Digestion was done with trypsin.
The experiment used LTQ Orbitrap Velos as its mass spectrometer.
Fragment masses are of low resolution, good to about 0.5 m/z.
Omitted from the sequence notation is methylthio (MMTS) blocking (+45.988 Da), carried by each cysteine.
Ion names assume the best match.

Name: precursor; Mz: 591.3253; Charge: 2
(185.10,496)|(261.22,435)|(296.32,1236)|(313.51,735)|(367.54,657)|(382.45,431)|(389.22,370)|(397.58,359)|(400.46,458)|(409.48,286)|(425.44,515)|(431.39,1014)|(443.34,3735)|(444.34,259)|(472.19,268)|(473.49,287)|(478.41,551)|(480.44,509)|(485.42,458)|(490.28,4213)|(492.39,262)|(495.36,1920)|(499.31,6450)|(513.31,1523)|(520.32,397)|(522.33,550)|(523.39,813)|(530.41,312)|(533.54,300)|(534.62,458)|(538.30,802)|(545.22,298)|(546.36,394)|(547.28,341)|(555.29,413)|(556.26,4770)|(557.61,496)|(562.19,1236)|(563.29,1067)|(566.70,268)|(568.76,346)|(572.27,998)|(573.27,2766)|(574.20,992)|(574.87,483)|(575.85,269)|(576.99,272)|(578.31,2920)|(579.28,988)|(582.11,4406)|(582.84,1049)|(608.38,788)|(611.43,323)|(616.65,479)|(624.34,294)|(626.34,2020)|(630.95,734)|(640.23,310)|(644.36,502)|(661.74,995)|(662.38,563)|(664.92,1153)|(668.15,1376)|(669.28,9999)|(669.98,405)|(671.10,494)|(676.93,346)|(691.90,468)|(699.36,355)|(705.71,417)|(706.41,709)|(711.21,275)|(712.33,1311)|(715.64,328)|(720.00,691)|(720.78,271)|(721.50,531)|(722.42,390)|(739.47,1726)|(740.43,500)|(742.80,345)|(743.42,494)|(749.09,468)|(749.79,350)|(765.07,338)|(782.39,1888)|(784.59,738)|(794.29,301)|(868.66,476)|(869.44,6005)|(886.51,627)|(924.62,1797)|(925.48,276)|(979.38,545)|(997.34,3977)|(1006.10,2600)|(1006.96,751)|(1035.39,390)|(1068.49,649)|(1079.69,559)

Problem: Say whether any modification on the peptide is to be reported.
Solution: No modification to report.

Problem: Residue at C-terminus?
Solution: That is lysine (K).

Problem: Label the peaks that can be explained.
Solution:
| m/z | ion |
|---|---|
| 443.34 | y3 |
| 556.26 | y4 |
| 669.28 | y5 |
| 782.39 | y6 |
| 869.44 | y7 |
| 997.34 | y8 |
| 499.31 | y8²⁺ |
| 1068.49 | y9 |
| 185.10 | b2 |
| 513.31 | b5 |
| 626.34 | b6 |
| 739.47 | b7 |
| 886.51 | b8 |
| 538.30 | y4-H2O |
| 490.28 | y8-H2O²⁺ |
| 495.36 | b5-H2O |
| 608.38 | b6-H2O |
| 721.50 | b7-H2O |
| 582.11 | precursor-H2O²⁺ |
| 444.34 | y3 M+1 |
| 740.43 | b7 M+1 |

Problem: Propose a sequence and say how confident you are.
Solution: LAQSILLFCK, firm, 99%